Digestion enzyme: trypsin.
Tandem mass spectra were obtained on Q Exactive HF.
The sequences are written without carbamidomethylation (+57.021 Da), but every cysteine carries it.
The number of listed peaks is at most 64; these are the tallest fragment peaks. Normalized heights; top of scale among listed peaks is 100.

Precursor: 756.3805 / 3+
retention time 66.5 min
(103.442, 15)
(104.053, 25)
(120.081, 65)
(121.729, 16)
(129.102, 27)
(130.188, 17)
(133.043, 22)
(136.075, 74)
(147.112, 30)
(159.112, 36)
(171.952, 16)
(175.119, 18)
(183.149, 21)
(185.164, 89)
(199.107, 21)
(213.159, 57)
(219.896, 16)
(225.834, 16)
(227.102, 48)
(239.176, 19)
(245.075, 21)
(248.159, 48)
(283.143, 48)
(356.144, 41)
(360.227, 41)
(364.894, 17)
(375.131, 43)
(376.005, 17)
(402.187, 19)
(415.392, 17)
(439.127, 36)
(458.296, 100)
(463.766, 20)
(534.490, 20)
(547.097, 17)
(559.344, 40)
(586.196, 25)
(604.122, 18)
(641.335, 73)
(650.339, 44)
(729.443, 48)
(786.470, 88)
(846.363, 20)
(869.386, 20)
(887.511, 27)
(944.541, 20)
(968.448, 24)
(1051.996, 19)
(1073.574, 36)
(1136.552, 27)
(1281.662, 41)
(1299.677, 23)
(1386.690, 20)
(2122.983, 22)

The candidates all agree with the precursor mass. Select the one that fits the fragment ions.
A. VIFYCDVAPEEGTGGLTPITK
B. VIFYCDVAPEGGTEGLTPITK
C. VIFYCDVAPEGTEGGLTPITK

A, sequence VIFYCDVAPEEGTGGLTPITK. Per candidate, the matched b and y ions number 14 for A, 11 for B and 12 for C.

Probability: 98%
Ions assigned: 120.081 [imm F] | 129.102 [y_1-H2O] | 133.043 [imm C(cam)] | 136.075 [imm Y] | 147.112 [y_1] | 185.164 [a_2] | 199.107 [TP internal] | 213.159 [b_2] | 227.102 [PE internal] | 248.159 [y_2] | 356.144 [PEE internal] | 360.227 [b_3] | 375.131 [CDV internal] | 439.127 [YCD internal] | 458.296 [y_4] | 463.766 [y_10-H2O++] | 559.344 [y_5] | 586.196 [FYCD internal] | 641.335 [y_13-H2O++] | 650.339 [y_13++] | 729.443 [y_7] | 786.470 [y_8] | 887.511 [y_9] | 944.541 [y_10] | 968.448 [b_8] | 1073.574 [y_11] | 1281.662 [y_13-H2O] | 1299.677 [y_13]